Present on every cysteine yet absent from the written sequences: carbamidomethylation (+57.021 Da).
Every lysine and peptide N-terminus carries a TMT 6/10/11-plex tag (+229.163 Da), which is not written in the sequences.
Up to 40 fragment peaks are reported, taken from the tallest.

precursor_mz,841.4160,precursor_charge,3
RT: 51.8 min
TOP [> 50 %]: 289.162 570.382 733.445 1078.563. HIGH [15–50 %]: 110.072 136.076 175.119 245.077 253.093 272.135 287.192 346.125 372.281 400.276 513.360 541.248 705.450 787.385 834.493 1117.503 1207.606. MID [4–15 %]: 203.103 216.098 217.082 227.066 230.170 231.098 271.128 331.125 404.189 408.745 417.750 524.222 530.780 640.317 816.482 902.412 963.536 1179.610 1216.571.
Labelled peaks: Imm-H = 110.072, Imm-Y = 136.076, y1 = 175.119, int(TE-CO) = 203.103, int(SQ) = 216.098, int(ED-CO) = 217.082, int(ED-H2O) = 227.066, intact tag = 230.170, int(TE) = 231.098, int(ED) = 245.077, int(HD) = 253.093, y4++ = 271.128, y2-NH3 = 272.135, b1 = 287.192, y2 = 289.162, int(SQD) = 331.125, int(TED) = 346.125, a2 = 372.281, b2 = 400.276, y3 = 404.189, b3 = 513.360, y4-NH3 = 524.222, y4 = 541.248, b4 = 570.382, y5 = 640.317, a5 = 705.450, b5 = 733.445, y6 = 787.385, b6-H2O = 816.482, b6 = 834.493, y7 = 902.412, b7 = 963.536, b8 = 1078.563, y9 = 1117.503, a9 = 1179.610, b9 = 1207.606, y10 = 1216.571
Assignment: GILGYTEDEVVSQDFVHDNR, 99%
Chemical formula: C107[13C]4H169N28[15N]O38 | Error: -1.0 ppm

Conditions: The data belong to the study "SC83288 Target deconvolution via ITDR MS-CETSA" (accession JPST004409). Material from Plasmodium falciparum was analysed. Target deconvolution of the antimalarial compound SC83288 in live Plasmodium falciparum using isothermal dose-response mass spectrometry cellular thermal shift assay (ITDR-MS-CETSA). Cells were treated with a 10-point drug concentration range plus DMSO, heated at one of four temperatures (37, 50, 55, 60 °C), and the dose series was multiplexed by TMT labelling and split into 20 high-pH fractions per temperature. The proteins were cleaved with trypsin. Instrument = Q Exactive; fragmentation = HCD.